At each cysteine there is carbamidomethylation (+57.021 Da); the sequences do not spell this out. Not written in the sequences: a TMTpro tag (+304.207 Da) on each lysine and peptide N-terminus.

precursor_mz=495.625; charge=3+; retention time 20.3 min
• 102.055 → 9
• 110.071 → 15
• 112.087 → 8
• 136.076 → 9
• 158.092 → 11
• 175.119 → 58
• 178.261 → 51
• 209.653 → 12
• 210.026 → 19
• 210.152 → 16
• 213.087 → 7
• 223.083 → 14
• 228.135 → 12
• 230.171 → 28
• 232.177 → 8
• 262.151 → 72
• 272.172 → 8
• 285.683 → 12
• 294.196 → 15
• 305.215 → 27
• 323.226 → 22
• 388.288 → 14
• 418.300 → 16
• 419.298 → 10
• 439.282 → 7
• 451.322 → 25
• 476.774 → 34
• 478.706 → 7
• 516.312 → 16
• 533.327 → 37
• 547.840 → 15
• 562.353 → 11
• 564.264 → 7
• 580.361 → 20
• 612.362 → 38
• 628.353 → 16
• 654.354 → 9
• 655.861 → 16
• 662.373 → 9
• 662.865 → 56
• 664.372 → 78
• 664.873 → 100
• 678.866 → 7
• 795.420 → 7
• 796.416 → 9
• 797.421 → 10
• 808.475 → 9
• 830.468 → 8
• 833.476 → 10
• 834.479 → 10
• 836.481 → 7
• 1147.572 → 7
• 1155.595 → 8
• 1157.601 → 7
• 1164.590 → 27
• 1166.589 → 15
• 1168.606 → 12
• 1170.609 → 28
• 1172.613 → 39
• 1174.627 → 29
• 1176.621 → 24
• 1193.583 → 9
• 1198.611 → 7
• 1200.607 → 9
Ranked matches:
#1 LDEKESR	0.99
Molecular formula: C51[13C]14H111N13[15N]4O21
Calculated monoisotopic mass: 1483.8492 Da
Share of listed intensity explained: 26%
Backbone bonds with an ion: 6 of 6
Precursor neutral mass: 1483.853 Da
Labelled peaks: 102.055 imm(E), 112.087 imm(R-NH3), 158.092 y1-NH3, 175.119 y1, 262.151 y2, 305.215 tag ion, 418.300 b1, 476.774 y5 2+, 533.327 b2, 547.840 b4 2+, 612.362 b5 2+, 662.373 b3

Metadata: Derived from Mus musculus. Experimental condition: material: heart. Digestion: trypsin. The instrument in this experiment was Orbitrap Fusion Lumos; ions were fragmented by HCD.